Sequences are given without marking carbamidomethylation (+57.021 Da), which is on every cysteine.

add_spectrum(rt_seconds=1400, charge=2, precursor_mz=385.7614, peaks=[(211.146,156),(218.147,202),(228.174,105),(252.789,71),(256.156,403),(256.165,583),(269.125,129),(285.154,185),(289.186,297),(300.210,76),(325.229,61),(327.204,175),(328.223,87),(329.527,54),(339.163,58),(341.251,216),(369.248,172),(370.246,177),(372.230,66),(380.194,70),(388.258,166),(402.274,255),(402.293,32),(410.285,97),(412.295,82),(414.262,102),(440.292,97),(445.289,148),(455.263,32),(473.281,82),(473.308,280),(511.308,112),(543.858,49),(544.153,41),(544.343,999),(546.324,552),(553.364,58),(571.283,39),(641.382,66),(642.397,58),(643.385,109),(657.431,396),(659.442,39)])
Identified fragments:
218.147 → y2 +AK
289.186 → y3 +A
402.274 → y4 +I
473.308 → y5 +A
544.343 → y6 +A
657.431 → y7 +L
369.248 → b4
553.364 → b6 +IA
341.251 → a4
256.165 → internal LAA
327.204 → internal AAIA
First choice: ILAAIAAK - near certain, 99%
Calculated mass: 769.5062 Da; Explained intensity: 50%; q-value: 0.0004; From protein: Peptidase, M20/M25/M40 family (BruAb1_0118, Q57FQ0); Location: 462-469; Order taken from the database: A7-K8

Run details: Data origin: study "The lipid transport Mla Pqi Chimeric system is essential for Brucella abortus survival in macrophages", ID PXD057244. Sample origin: Brucella abortus. Sample details: material: cell lysate; extract: Strep-tag affinity pull-down of MpcA (MagStrep XT beads). enzyme=trypsin. Instrument = timsTOF Pro.